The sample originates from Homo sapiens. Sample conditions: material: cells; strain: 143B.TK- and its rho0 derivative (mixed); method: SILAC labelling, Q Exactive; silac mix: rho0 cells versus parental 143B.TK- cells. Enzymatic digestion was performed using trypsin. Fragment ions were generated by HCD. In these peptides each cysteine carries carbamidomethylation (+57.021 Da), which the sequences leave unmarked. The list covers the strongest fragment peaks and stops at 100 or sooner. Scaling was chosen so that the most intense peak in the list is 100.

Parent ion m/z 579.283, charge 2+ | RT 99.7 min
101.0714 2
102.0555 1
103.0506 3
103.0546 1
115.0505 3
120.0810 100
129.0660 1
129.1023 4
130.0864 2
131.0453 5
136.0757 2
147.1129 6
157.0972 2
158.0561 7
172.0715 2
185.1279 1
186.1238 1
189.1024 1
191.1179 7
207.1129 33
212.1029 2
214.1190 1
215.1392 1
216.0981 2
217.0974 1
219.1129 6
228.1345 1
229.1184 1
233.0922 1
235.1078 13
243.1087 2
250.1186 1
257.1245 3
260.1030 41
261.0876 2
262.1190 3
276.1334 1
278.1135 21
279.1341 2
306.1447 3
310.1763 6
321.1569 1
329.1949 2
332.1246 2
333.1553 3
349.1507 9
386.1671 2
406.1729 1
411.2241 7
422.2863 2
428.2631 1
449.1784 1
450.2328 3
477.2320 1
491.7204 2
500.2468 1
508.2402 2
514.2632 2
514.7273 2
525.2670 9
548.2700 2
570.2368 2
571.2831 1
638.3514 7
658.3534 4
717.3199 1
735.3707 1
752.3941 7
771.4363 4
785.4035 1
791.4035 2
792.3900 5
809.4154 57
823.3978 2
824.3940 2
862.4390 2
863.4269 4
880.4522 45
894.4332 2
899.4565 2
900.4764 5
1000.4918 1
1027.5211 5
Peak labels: 147.1129 is y1 +K, 310.1763 is y2 +Y, 411.2241 is y3 +T, 525.2670 is y4 +N, 638.3514 is y5 +L, 752.3941 is y6 +N, 809.4154 is y7 +G, 880.4522 is y8 +A, 1027.5211 is y9 +F, 514.2632 is y9++, 131.0453 is b1 +[+43.0058]-S, 278.1135 is b2 +F, 349.1507 is b3 +A, 406.1729 is b4 +G, 129.1023 is y1-H2O, 130.0864 is y1-NH3, 508.2402 is y4-NH3, 735.3707 is y6-NH3, 791.4035 is y7-H2O, 792.3900 is y7-NH3, 862.4390 is y8-H2O, 863.4269 is y8-NH3, 260.1030 is b2-H2O, 103.0506 is a1, 250.1186 is a2, 321.1569 is a3, 101.0714 is int AG-CO, 129.0660 is int AG, 172.0715 is int GN, 191.1179 is int FA-CO, 216.0981 is int NT, 219.1129 is int FA, 228.1345 is int NL, 243.1087 is int AGN, 276.1334 is int FAG, 120.0810 is imm. F, 136.0757 is imm. Y
Suggested sequence: [+43.0058]-SFAGNLNTYK (near certain)
PTMs: carbamylation on the N-terminus
Molecular formula: C51H76N14O17
Calculated mass: 1156.5513 Da
Matched intensity: 74%
Backbone bonds with an ion: 9 of 9
Taxon: Homo sapiens